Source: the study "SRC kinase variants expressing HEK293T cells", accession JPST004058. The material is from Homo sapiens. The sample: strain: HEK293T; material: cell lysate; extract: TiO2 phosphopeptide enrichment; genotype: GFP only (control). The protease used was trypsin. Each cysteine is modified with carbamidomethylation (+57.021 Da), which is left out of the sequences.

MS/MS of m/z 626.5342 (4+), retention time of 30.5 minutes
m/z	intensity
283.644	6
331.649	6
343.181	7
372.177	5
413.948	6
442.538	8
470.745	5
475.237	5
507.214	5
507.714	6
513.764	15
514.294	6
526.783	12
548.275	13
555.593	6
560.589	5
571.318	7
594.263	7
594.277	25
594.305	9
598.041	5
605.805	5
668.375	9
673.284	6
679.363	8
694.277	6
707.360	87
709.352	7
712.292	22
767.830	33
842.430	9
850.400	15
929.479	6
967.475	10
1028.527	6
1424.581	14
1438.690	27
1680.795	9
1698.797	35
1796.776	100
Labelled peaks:
571.318  y5
668.375  y6 +P
842.430  y8 +SS
929.479  y9 +S
513.764  y10^2 +P
712.292  y13^2 +DDS(+79.97)
1796.776  y16 +PYI
594.277  b5
707.360  b6 +L
967.475  b8 +PY
548.275  y11-H3PO4^2
1438.690  y14-H3PO4
1698.797  y16-H3PO4
475.237  b8-H2O^2
679.363  a6
Assignment: RHQDGLPYIDDS(+79.97)PSSSPHLSSK, 90%
Molecular formula: C103H160N31O40P
Theoretical neutral mass: 2502.1176 Da
Error: -4.0 ppm
Cleavages seen: 9 of 21
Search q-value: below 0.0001
Protein: Breakpoint cluster region protein (BCR, P11274)
Species: Homo sapiens
Precursor neutral mass: 2502.108 Da